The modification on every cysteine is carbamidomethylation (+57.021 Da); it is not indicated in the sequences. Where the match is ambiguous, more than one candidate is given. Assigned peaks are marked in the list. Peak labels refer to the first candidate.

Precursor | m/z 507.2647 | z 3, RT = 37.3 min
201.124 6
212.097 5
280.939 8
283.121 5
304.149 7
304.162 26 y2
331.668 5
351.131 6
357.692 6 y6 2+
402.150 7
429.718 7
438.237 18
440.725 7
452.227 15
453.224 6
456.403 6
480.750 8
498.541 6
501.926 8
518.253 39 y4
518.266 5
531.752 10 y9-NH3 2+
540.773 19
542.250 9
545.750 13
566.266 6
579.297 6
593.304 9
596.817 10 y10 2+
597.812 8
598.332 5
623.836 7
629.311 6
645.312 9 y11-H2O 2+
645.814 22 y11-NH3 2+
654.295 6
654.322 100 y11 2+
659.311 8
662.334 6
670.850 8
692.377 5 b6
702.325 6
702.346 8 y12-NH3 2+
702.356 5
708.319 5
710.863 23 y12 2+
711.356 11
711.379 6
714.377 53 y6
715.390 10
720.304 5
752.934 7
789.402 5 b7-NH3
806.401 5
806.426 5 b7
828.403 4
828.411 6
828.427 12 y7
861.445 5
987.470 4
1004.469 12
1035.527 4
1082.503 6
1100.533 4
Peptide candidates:
- VLDLNHNPVVDER, probability 99%
Mods: none; Formula: C65H106N20O22; Precursor error: -4.5 ppm; Explained intensity: 48%; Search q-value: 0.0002; Protein's organism: Candidatus Lokiarchaeum; Precursor neutral mass: 1518.772 Da

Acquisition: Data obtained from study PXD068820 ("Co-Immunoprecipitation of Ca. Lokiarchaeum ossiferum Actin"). The sample was sourced from Candidatus Lokiarchaeum ossiferum. The sample: material: formaldehyde-crosslinked cell lysate; treatment: anti-Lokiactin antibody pull-down; extract: immunoprecipitation, on-bead digest. Digestion: trypsin. Acquisition was done on timsTOF HT.